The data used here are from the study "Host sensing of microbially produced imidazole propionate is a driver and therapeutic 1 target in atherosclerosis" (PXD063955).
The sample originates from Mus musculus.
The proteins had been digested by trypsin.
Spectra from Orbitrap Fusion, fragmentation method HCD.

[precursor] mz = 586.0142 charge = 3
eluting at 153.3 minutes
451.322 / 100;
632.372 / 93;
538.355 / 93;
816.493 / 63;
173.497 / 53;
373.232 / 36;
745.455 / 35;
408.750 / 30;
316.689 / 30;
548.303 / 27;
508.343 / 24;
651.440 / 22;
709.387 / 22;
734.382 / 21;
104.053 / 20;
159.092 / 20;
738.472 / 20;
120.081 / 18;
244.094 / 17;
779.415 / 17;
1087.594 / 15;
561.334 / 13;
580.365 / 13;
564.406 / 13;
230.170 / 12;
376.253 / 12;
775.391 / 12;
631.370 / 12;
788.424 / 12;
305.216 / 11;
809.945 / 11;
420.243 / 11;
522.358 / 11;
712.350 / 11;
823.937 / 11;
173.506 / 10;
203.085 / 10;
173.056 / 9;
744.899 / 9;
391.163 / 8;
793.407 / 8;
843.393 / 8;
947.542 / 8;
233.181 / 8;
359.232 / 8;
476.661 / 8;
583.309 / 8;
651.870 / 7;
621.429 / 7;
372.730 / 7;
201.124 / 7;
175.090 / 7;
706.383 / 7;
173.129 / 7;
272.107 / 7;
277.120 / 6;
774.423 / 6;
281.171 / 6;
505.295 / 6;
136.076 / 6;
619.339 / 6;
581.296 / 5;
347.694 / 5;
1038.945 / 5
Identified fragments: y1 +K(tmtpro) 451.322 | y2 +S 538.355 | y3 +I 651.440 | y4 +S 738.472 | b1 +(tmtpro)-A 376.253 | b3 +QG 561.334 | b4 +A 632.372 | b5 +I 745.455 | b6 +A 816.493 | b7 +M 947.542 | b9-H2O 1087.594 | internal SI-CO 173.129 | internal AM-CO 175.090 | internal SI 201.124 | internal AM 203.085 | imm. M 104.053 | intact tag 305.216
Call: (tmtpro)-AQGAIAMASISK(tmtpro)
Probability: 99%
Competing matches: none in contention
Modified residues: a TMTpro tag on the N-terminus and a TMTpro tag on K12
Chemical formula: C64[13C]14H136N16[15N]4O22S
Monoisotopic mass: 1755.0210 Da
Explained intensity: 47%
Backbone bonds with an ion: 10 of 11
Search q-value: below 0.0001
Protein match: Proteasome adapter and scaffold protein ECM29 (Ecpas, Q6PDI5)
Position in protein: 1540-1551
Protein's organism: Mus musculus
Measured neutral mass: 1755.021 Da
Residues the ladder does not order: Q2-G3